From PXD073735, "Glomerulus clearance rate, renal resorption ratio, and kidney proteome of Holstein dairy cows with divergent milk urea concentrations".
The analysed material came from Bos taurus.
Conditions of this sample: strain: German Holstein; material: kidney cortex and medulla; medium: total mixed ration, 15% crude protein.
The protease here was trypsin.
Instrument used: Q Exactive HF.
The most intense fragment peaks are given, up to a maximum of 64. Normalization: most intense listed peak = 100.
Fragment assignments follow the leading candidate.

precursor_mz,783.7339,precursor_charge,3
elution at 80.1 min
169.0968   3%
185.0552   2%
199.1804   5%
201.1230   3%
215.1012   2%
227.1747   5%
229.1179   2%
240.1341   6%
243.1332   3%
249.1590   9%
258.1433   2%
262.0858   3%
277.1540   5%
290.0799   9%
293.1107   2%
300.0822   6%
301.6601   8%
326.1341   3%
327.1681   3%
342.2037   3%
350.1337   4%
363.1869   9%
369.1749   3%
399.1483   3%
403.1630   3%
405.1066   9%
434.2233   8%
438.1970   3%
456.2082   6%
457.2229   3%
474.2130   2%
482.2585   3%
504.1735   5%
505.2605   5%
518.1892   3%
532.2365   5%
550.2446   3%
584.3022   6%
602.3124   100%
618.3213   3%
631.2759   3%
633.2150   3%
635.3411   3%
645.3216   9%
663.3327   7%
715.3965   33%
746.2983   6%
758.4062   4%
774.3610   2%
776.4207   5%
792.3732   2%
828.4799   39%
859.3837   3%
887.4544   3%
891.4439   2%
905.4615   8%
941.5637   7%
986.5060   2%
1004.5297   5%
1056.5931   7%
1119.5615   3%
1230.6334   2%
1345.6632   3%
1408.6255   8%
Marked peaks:
  363.1869 y3
  434.2233 y4
  505.2605 y5
  602.3124 y6
  301.6601 y6²⁺
  715.3965 y7
  828.4799 y8
  941.5637 y9
  1056.5931 y10
  1230.6334 y11
  1345.6632 y12
  277.1540 b2
  550.2446 b5
  663.3327 b6
  776.4207 b7
  905.4615 b8
  1004.5297 b9
  1119.5615 b10
  1408.6255 b12
  258.1433 y2-H2O
  584.3022 y6-H2O
  532.2365 b5-H2O
  645.3216 b6-H2O
  758.4062 b7-H2O
  887.4544 b8-H2O
  249.1590 a2
  635.3411 a6
  169.0968 int(PA)
  199.1804 int(IL-CO)
  201.1230 int(SI)
  215.1012 int(VD)
  227.1747 int(IL)
  229.1179 int(EV)
  240.1341 int(PAA)
  243.1332 int(LE)
  262.0858 int(DC[+71.0371]-CO)
  290.0799 int(DC[+71.0371])
  293.1107 int(YE)
  327.1681 int(PAAS)
  342.2037 int(LEV)
  350.1337 int(YEG)
  403.1630 int(C[+71.0371]DI)
  405.1066 int(DC[+71.0371]D)
  456.2082 int(PAASE)
  504.1735 int(VDC[+71.0371]D)
  518.1892 int(EVDC[+71.0371])
Best match: IYEGSILEVDC[+71.0371]DILIPAASEK (99%)
Modified residues: propionamide on C11
Molecular formula: C104H169N23O36S
Precursor error: -1.0 ppm
Intensity explained: 88%
Observed mass: 2348.180 Da
Stretches of unproven order: I1-Y2, E3-S5, S19-K21